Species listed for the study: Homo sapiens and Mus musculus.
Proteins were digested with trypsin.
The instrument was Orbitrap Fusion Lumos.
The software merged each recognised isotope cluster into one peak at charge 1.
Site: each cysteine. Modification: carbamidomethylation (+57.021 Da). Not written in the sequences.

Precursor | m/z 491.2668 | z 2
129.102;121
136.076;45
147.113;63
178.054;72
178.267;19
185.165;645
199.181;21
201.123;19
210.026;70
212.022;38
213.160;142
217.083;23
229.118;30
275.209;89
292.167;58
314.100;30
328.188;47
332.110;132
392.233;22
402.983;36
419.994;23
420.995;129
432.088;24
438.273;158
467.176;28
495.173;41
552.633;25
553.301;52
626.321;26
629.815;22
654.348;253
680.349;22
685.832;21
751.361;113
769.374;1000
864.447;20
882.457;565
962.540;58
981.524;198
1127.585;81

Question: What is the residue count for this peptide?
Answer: 8 residues in total.

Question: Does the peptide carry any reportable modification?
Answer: No.

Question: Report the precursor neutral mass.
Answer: 980.519 Da; that is (m/z − 1.00728) times 2.

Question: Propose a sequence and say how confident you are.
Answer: VLDTDYKK - confident, 99%

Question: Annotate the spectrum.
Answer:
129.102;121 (y1-H2O)
136.076;45 (imm Y)
147.113;63 (y1)
178.054;72 (unassigned)
178.267;19 (unassigned)
185.165;645 (a2)
199.181;21 (unassigned)
201.123;19 (int. LD-CO)
210.026;70 (unassigned)
212.022;38 (unassigned)
213.160;142 (b2)
217.083;23 (int. DT)
229.118;30 (int. LD)
275.209;89 (y2)
292.167;58 (int. YK)
314.100;30 (int. DTD-H2O)
328.188;47 (b3)
332.110;132 (int. DTD)
392.233;22 (unassigned)
402.983;36 (unassigned)
419.994;23 (unassigned)
420.995;129 (unassigned)
432.088;24 (unassigned)
438.273;158 (y3)
467.176;28 (unassigned)
495.173;41 (int. DTDY)
552.633;25 (unassigned)
553.301;52 (y4)
626.321;26 (unassigned)
629.815;22 (unassigned)
654.348;253 (y5)
680.349;22 (unassigned)
685.832;21 (unassigned)
751.361;113 (y6-H2O)
769.374;1000 (y6)
864.447;20 (y7-H2O)
882.457;565 (y7)
962.540;58 (unassigned)
981.524;198 (p)
1127.585;81 (unassigned)

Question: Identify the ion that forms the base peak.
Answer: mz=769.374; ion=y6; description=the last 6 residues (DTDYKK), charge 1+